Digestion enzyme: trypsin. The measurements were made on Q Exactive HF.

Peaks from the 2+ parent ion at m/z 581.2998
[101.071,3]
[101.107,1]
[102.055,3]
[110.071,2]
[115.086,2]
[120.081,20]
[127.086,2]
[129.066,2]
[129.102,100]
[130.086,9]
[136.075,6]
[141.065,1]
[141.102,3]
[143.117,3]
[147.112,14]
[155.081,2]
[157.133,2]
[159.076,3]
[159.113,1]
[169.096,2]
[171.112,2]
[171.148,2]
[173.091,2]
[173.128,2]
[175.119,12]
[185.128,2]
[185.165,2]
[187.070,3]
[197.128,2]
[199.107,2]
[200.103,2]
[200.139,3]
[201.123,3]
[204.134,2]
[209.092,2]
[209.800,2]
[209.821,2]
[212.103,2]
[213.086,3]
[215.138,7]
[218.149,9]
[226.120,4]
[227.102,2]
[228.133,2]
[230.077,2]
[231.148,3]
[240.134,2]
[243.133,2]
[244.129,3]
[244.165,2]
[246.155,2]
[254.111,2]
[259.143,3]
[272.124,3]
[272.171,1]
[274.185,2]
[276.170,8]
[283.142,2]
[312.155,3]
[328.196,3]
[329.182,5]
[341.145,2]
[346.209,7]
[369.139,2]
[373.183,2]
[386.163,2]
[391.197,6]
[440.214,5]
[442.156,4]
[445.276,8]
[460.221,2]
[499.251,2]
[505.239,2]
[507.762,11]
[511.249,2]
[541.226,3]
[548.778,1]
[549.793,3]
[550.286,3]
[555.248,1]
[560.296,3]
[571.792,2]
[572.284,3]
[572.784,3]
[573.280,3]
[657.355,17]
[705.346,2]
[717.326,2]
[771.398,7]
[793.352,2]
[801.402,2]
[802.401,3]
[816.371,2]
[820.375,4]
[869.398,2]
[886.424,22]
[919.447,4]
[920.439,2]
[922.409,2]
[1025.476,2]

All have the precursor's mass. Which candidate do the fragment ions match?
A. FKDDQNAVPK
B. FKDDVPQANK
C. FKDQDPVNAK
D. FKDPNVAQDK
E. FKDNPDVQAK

Answer: E
The b and y ions that match come to 7 for A, 6 for B, 7 for C, 7 for D and 12 for E.

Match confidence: 99%
Identified fragments: y1-H2O+ (129.102), y8+ (886.424), imm. F (120.081), y6+ (657.355), y1+ (147.112), y9++ (507.762), y2+ (218.149), y1-NH3+ (130.086), b2+ (276.170), y4+ (445.276), y7+ (771.398), y3+ (346.209), b3+ (391.197), y6++ (329.182), int PDVQ (440.214), int DNPD (442.156), parent-NH3++ iso1 (573.280), int PDV (312.155), parent-NH3++ (572.784), y3-H2O+ (328.196), imm. Q (101.071), y2-H2O+ (200.139), y2-NH3+ (201.123), b2-NH3+ (259.143), b4+ (505.239), int PDVQA (511.249), y8-NH3+ (869.398), y9-NH3++ (499.251), b3-H2O+ (373.183), imm. K (101.107)